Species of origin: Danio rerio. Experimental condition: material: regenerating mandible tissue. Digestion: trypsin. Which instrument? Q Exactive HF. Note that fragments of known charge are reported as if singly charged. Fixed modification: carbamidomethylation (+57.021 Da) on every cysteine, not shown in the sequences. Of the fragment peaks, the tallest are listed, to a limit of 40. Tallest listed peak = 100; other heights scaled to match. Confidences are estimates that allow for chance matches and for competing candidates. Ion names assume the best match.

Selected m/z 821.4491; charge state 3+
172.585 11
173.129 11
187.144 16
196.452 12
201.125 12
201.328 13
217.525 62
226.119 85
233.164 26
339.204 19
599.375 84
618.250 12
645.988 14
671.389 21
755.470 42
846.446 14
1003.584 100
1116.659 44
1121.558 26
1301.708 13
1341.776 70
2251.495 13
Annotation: 187.144 (y3++ +LLK), 599.375 (y5 +PE), 755.470 (y7 +GV), 1003.584 (y9 +TF), 1116.659 (y10 +I), 1341.776 (y12 +PQ), 671.389 (y12++), 1121.558 (b10), 233.164 (a2), 226.119 (PQ internal), 339.204 (IPQ internal)
Peptide: LFENGVSFNIPQITFGVPELLK
Confidence: probable
Molecular formula: C117H180N26O32 | Intensity explained: 74% | Backbone bonds with an ion: 6 of 21 | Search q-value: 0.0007 | Measured neutral mass: 2461.325 Da | Order taken from the database: L1-I10, P11-Q12, T14-F15, G16-V17, P18-E19, L20-K22